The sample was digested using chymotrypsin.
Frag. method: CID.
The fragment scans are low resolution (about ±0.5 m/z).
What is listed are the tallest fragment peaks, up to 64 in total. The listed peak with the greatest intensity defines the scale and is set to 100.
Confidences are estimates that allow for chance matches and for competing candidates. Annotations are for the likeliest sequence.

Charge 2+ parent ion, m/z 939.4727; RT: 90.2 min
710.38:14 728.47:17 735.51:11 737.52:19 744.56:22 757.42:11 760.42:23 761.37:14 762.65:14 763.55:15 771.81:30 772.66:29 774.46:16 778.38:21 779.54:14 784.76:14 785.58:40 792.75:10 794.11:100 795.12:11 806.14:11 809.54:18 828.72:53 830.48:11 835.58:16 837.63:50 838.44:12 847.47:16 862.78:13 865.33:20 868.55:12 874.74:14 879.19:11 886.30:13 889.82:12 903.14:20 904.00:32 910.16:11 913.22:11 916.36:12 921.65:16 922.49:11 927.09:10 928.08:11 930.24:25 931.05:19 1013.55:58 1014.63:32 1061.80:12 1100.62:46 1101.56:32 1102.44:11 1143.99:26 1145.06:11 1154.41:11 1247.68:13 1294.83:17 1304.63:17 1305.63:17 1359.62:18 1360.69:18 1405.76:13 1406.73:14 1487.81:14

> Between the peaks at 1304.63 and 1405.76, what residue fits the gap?
With a residue mass of 101.05, threonine (T) matches the gap of 101.13.

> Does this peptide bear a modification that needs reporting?
Yes, record carbamidomethylation on C2.

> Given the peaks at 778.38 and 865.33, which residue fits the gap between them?
The two peaks differ by 86.95; this matches serine (S), residue mass 87.03.

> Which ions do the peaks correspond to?
y6: 760.42
y7 +R: 916.36
y8 +P: 1013.55
y9 +S: 1100.62
y10 +F: 1247.68
y11 +G: 1304.63
y12 +T: 1405.76
b7: 778.38
b8 +S: 865.33
b12: 1359.62
b13 +Q: 1487.81
b15^2 +VS: 837.63
b8-18: 847.47
b14^2 or y14-18^2: 794.11
y8+i: 1014.63
y9+i: 1101.56
y11+i: 1305.63
b12+i: 1360.69

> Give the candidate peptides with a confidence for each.
#1 IC[+57.0215]QATGFSPRQIQVSW, probability 0.99

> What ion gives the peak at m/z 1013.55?
You are looking at y8 at m/z 1013.55, which corresponds to the last 8 residues (PRQIQVSW), charge 1+.

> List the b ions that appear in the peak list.
b7, b8, b12, b13 and b15.

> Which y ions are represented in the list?
y6, y7, y8, y9, y10, y11 and y12.

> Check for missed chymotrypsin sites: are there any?
Uncut after F7; total 1.